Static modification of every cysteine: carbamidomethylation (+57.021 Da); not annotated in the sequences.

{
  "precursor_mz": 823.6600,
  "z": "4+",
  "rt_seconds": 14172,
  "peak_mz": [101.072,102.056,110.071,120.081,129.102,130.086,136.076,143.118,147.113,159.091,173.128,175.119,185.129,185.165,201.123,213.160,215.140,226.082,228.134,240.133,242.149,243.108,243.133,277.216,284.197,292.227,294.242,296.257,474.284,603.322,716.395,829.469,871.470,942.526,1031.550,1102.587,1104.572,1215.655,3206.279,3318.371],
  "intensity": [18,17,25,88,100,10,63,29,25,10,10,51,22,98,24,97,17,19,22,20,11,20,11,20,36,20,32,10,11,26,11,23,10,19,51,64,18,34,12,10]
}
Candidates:
1. VLAVNQENEQLMEDYEK(carb)LASDLLEWIR (0.80)
2. (carb)-VLAVNQENEQLMEDYEKLASDLLEWIR (0.05)
Protein: Alpha-actinin-1 (ACTN1, P12814); Position in protein: 265-291; Organism: Homo sapiens; Observed mass: 3290.611 Da
Ions assigned under the best match:
* 101.072 = Q immonium
* 102.056 = E immonium
* 136.076 = Y immonium
* 159.091 = W immonium
* 175.119 = y1
* 185.129 = internal LA
* 185.165 = a2
* 213.160 = b2
* 215.140 = internal LE-CO
* 242.149 = internal QL
* 243.108 = internal NQ
* 243.133 = internal LE
* 284.197 = b3
* 474.284 = y3
* 603.322 = y4
* 1031.550 = y8
* 1102.587 = y9

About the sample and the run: The specimen is from Homo sapiens. Sample details: strain: HUVEC (primary human umbilical vein endothelial cells); material: endothelial cells; treatment: interleukin 1-beta; extract: nuclear protein fraction; method: label-free DDA, Q Exactive. The peptides result from digestion with trypsin. The technique used to fragment the peptides was HCD.